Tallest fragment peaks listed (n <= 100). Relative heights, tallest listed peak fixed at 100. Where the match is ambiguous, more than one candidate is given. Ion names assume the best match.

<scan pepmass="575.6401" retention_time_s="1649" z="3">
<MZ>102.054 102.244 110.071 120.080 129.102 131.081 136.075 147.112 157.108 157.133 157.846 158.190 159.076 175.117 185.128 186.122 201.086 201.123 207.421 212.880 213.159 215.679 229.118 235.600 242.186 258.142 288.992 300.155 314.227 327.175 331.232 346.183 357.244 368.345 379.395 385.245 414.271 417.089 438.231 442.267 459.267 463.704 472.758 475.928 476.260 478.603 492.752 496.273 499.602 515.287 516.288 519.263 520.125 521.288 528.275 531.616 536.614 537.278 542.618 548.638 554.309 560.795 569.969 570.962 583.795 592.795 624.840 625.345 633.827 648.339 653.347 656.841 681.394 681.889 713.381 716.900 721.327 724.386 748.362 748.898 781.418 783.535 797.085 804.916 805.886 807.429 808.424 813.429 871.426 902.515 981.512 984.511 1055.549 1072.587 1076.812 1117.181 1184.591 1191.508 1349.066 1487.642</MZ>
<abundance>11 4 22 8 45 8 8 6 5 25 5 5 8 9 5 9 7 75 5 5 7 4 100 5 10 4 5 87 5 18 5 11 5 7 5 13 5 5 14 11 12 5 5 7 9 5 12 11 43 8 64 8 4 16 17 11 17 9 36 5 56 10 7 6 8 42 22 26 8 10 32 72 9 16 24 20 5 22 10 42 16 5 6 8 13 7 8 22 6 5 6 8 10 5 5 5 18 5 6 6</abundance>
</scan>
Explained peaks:
175.117: y1 +R
346.183: y3 +GN
459.267: y4 +L
516.288: y5 +G
653.347: y6 +H
327.175: y6++
724.386: y7 +A
871.426: y8 +M(+15.99)
984.511: y9 +L
492.752: y9++
1055.549: y10 +A
528.275: y10++
1184.591: y11 +E
592.795: y11++
656.841: y12++ +K
713.381: y13++ +I
475.928: y13+++
748.898: y14++ +A
499.602: y14+++
813.429: y15++ +E
542.618: y15+++
229.118: b2 +VE
300.155: b3 +A
1072.587: b10
633.827: b12++ +HG
157.108: y1-H2O
496.273: y10-CH4SO++
560.795: y11-CH4SO++
583.795: y11-H2O++
624.840: y12-CH4SO++
648.339: y12-NH3++
716.900: y14-CH4SO++
804.916: y15-NH3++
201.123: a2
554.309: parent-CH4SO+++
569.969: parent-NH3+++
157.133: int. AI-CO
185.128: int. AI
201.086: int. EA
242.186: int. IK
258.142: int. KE
442.267: int. EAIK
102.054: Imm-E
110.071: Imm-H
476.260: y13+++ isotope
625.345: y12-CH4SO++ isotope
Putative peptide: VEAIKEALM(+15.99)AHGLGNR - firm
Mods: oxidation on M9; Theoretical neutral mass: 1723.9039 Da; Error: -3.2 ppm; Bond coverage: 14 of 15; Protein: Delta-aminolevulinic acid dehydratase (ALAD, P13716); Protein positions: 175-190; Taxon: Homo sapiens; Observed mass: 1723.898 Da; Stretches of unproven order: G14-N15

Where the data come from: The sample material stems from Homo sapiens. Digestion enzyme: trypsin. Peptide fragmentation: HCD.